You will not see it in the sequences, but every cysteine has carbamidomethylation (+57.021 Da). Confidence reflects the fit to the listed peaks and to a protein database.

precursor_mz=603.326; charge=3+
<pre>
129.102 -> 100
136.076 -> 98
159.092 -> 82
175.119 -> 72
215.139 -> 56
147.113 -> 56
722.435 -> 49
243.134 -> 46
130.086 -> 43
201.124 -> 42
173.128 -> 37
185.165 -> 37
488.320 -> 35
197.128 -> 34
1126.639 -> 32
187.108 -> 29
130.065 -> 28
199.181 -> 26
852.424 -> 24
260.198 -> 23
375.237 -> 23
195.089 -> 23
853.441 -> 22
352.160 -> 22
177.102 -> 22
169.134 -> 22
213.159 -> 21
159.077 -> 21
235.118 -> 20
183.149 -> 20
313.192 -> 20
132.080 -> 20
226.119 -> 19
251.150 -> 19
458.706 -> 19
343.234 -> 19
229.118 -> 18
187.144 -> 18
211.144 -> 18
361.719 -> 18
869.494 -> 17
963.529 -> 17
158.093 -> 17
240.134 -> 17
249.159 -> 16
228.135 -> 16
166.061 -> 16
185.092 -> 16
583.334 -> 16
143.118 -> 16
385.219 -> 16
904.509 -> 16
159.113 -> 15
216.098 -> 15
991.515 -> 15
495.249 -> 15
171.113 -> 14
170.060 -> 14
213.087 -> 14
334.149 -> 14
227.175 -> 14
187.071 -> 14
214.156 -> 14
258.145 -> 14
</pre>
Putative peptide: WASSLHGSLFPHLSLR
Conf.: very likely, 90%
Runners-up: none found
Modifications: none; Intensity explained: 23%; Bonds covered: 7 of 15; From protein: Aladin (AAAS, Q9NRG9); Location: 120-135; Observed mass: 1806.956 Da
Annotated peaks: {"immonium W": 159.092, "y1": 175.119, "y6": 722.435, "y4": 488.320, "y10": 1126.639, "y3": 375.237, "y5^2": 313.192, "y6^2": 361.719, "y7": 869.494, "y1-NH3": 158.093, "int GSL-H2O": 240.134, "int GSL": 258.145}

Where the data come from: The sample is from Homo sapiens. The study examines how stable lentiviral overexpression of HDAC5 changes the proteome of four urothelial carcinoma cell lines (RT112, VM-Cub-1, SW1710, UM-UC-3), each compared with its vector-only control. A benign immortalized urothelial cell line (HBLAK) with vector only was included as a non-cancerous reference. Sample details: strain: UM-UC-3; material: cultured cells; genotype: empty vector control; health: urothelial carcinoma; medium: DMEM GlutaMAX with 10% fetal calf serum. Peptides were produced with trypsin as the protease. The peptide ions were fragmented by HCD; the mass spectrometer was Q Exactive.